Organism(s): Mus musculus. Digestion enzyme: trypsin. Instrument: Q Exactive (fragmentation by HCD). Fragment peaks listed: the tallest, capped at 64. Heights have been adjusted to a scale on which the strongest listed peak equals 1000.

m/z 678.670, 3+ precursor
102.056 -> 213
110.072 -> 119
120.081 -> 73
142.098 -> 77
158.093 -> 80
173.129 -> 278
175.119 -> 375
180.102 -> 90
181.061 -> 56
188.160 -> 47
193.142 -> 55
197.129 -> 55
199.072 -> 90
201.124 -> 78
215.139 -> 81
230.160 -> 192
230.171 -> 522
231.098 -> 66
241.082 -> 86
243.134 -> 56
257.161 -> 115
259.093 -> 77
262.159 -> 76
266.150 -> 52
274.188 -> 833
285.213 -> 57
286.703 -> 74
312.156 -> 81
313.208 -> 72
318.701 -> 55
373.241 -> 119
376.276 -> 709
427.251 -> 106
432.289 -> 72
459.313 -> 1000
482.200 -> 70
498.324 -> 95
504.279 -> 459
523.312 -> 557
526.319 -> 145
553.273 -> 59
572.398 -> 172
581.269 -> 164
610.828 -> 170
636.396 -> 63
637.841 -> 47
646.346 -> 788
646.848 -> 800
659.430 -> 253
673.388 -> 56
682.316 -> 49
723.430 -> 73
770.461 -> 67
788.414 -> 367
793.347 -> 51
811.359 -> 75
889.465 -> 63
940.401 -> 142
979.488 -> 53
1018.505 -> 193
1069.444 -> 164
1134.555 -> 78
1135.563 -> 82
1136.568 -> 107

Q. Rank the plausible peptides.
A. ASGEHVTEEEIESLM[Oxidation]K[TMT6plex] [99%]

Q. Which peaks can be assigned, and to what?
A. 102.056 is Imm-E | 110.072 is Imm-H | 230.160 is y2-CH4SO²⁺ | 230.171 is cleaved tag | 262.159 is y2²⁺ | 286.703 is y3-CH4SO²⁺ | 318.701 is y3²⁺ | 376.276 is y1 | 459.313 is y2-CH4SO | 482.200 is b5 | 523.312 is y2 | 553.273 is a6 | 572.398 is y3-CH4SO | 581.269 is b6 | 636.396 is y3 | 659.430 is y4-CH4SO | 682.316 is b7 | 723.430 is y4 | 793.347 is b8-H2O | 811.359 is b8 | 940.401 is b9 | 1069.444 is b10